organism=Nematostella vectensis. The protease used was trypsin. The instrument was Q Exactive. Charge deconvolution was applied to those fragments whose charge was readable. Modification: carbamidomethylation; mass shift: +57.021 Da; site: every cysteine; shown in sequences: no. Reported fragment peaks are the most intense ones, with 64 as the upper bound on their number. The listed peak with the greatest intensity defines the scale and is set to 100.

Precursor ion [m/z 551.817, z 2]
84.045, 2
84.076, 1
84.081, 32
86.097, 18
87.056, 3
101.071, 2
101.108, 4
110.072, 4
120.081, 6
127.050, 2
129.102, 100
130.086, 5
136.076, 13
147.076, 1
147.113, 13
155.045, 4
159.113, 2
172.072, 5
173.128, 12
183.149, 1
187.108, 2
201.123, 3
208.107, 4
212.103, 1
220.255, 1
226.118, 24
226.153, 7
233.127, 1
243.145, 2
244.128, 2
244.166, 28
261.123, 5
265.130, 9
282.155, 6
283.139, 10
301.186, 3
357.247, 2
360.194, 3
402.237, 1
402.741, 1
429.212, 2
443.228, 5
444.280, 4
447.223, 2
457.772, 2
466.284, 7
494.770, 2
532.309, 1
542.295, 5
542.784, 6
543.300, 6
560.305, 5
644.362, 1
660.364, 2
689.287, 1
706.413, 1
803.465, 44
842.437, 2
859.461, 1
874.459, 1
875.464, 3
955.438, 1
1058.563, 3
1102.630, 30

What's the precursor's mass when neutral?
1101.619 Da, where the mass equals 2 times (m/z − 1.00728).

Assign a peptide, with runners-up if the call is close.
GNKPYVSLPK (confident, 99%)

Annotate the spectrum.
84.081: imm(K-NH3), 86.097: imm(L/I), 87.056: imm(N), 101.108: imm(K), 129.102: y1-H2O, 130.086: y1-NH3, 136.076: imm(Y), 147.113: y1, 155.045: b2-NH3, 172.072: b2, 226.153: y2-H2O, 244.166: y2, 282.155: b3-H2O, 283.139: b3-NH3, 357.247: y3, 360.194: int PYV, 402.237: y7^2+, 444.280: y4, 447.223: int PYVS, 457.772: y8-NH3^2+, 466.284: y8^2+, 543.300: prec-NH3^2+, 560.305: int PYVSL, 706.413: y6, 803.465: y7, 842.437: b8-NH3, 859.461: b8, 1102.630: prec

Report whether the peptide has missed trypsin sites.
None were missed.

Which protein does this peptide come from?
40S ribosomal protein S4 (NEMVEDRAFT_v1g173646, A7SRV8), residues 231 to 240.

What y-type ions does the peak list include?
y1, y2, y3, y4, y6, y7 and y8.

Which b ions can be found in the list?
b2 and b8.